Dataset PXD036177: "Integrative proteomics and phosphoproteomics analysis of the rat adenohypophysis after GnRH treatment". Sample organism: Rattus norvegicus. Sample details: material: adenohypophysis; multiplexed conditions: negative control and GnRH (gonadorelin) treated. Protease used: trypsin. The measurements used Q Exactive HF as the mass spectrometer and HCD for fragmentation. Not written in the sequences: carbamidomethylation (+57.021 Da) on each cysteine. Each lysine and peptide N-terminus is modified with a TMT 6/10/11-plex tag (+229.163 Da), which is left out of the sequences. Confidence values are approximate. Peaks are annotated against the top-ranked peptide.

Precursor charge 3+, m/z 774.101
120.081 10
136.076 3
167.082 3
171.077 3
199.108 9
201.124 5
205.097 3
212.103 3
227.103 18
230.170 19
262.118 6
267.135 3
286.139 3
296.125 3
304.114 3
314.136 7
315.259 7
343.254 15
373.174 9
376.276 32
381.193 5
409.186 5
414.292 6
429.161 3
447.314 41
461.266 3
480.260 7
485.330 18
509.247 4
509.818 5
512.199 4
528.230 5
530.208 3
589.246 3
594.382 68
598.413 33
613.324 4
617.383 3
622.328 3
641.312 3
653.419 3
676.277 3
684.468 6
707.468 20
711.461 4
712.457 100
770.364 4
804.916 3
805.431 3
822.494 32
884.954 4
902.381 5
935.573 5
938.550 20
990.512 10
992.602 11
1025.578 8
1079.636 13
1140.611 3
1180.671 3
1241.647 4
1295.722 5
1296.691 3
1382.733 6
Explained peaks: {"376.276": "y1 +K", "447.314": "y2 +A", "594.382": "y3 +F", "707.468": "y4 +I", "822.494": "y5 +D", "935.573": "y6 +L", "992.602": "y7 +G", "1079.636": "y8 +S", "1180.671": "y9 +T", "1382.733": "y11 +SN(deam)", "804.916": "y13²⁺ +PE", "343.254": "b1 +L", "414.292": "b2 +A", "485.330": "b3 +A", "598.413": "b4 +L", "712.457": "b5 +N", "938.550": "b7 +PE", "1025.578": "b8 +S", "1140.611": "b9 +N(deam)", "1241.647": "b10 +T", "315.259": "a1", "199.108": "PE-CO internal", "212.103": "NP internal", "227.103": "PE internal", "286.139": "GLD internal", "296.125": "PES-H2O internal", "304.114": "SN(deam)T internal", "314.136": "PES internal", "373.174": "SGLD internal", "429.161": "PESN(deam) internal", "530.208": "PESN(deam)T internal", "120.081": "immonium F", "230.170": "intact tag"}
Potential peptides: {"LAALNPESN(deam)TSGLDIFAK": 0.99}
Calculated monoisotopic mass: 2319.2728 Da; Matched intensity: 81%; Backbone bonds with an ion: 16 of 17; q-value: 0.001; Neutral mass: 2319.281 Da